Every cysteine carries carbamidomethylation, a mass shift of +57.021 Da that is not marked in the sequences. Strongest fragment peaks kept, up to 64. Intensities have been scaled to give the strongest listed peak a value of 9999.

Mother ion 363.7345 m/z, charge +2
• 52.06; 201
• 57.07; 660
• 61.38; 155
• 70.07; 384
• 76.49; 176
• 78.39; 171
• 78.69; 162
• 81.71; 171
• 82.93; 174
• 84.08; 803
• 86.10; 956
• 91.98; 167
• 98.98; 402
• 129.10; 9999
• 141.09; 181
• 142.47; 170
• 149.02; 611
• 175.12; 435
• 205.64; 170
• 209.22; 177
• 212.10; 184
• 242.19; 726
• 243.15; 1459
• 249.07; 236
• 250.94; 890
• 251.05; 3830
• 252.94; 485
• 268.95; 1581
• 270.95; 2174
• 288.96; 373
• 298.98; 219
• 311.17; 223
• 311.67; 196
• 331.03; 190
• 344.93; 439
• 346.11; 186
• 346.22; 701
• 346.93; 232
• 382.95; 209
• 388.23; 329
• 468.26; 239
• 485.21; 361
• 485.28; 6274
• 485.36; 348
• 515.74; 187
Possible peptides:
  LKPGGVR (fairly high)
Elemental formula: C32H59N11O8; Theoretical neutral mass: 725.4548 Da; Matched intensity: 31%; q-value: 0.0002; From protein: OxdC1 (BATR1942_09125, A0ABM5LXZ9); Protein positions: 92-98; Protein's organism: Bacillus atrophaeus; Precursor neutral mass: 725.454 Da
Ions assigned:
175.12  y1
388.23  y4
485.28  y5
243.15  y5 2+
242.19  b2
468.26  y5-NH3
212.10  internal PGG
311.17  internal PGGV
70.07  imm(P)
84.08  imm(K-NH3)
86.10  imm(L/I)

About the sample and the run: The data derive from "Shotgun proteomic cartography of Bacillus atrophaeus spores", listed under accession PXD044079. The sample under study is from Bacillus atrophaeus ATCC 9372. The sample: strain: ATCC 9372; material: spores; extract: SDS-PAGE single band, trypsin digest. Cleavage enzyme: trypsin. Acquired on Q Exactive HF.